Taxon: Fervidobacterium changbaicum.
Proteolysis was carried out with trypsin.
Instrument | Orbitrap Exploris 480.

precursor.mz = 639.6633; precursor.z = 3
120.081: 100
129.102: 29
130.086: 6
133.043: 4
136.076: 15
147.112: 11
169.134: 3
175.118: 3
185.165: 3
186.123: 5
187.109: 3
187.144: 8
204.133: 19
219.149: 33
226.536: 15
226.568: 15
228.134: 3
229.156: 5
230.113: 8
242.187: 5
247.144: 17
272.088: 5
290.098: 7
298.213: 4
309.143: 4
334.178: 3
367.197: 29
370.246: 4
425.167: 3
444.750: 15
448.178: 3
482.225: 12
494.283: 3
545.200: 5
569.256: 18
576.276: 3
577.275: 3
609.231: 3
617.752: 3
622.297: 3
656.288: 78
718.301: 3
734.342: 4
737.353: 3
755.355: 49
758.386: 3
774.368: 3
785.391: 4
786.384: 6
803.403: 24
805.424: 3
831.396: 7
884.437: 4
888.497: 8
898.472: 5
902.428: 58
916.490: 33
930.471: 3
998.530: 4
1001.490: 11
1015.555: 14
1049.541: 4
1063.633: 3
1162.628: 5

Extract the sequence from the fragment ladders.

A neutral mass of 1915.968 Da follows from the precursor at m/z 639.6633 with charge 3+.

y fragments, read from the C-terminus, starting with one water and one proton (19.018):
y1 147.112: +128.094 = K
y2 204.133: +57.021 = G
y3 367.197: +163.064 = Y
y4 482.225: +115.028 = D
y5 569.256: +87.031 = S
y6 656.288: +87.032 = S
y7 755.355: +99.067 = V
y8 902.428: +147.073 = F
y9 1001.490: +99.062 = V
Difference between MH+ and the last y ion: 915.49 = residues left unassigned

Reading the b ions from the N-terminus, with a proton (1.007) as the start:
b2 242.187: +241.180 = maybe K + L/I; order not shown
b3 370.246: +128.059 = Q
b? 803.403: +433.157 = residues left unassigned
b? 916.490: +113.087 = L/I
b? 1015.555: +99.065 = V
b? 1162.628: +147.073 = F

Reading, N- to C-terminus: [241.180]Q[433.157]LVFVSSDYGK (unresolved stretches are given as masses). I and L are not distinguished.

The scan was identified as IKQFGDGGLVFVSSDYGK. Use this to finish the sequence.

IK accounts for the 241.180 gap (calc. 241.179).
FGDGG accounts for the 433.157 gap (calc. 433.160).
Its calculated mass is 1915.968 Da, and the precursor gives 1915.968.

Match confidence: confident, 99%
Explained peaks: 120.081 imm. F, 656.288 y6, 902.428 y8, 755.355 y7, 916.490 b9, 219.149 VF-CO internal, 129.102 y1-H2O, 367.197 y3, 803.403 b8, 204.133 y2, 569.256 y5, 247.144 VF internal, 136.076 imm. Y, 1015.555 b10, 482.225 y4, 147.112 y1, 1001.490 y9, 888.497 a9, 290.098 SSD internal, 130.086 y1-NH3, 786.384 b8-NH3, 1162.628 b11, 242.187 b2, 898.472 b9-H2O, 186.123 y2-H2O, 272.088 SSD-H2O internal, 998.530 b10-NH3, 370.246 b3, 785.391 b8-H2O, 334.178 FVS internal, 737.353 y7-H2O, 774.368 y15^2+, 228.134 GGL internal, 187.109 y2-NH3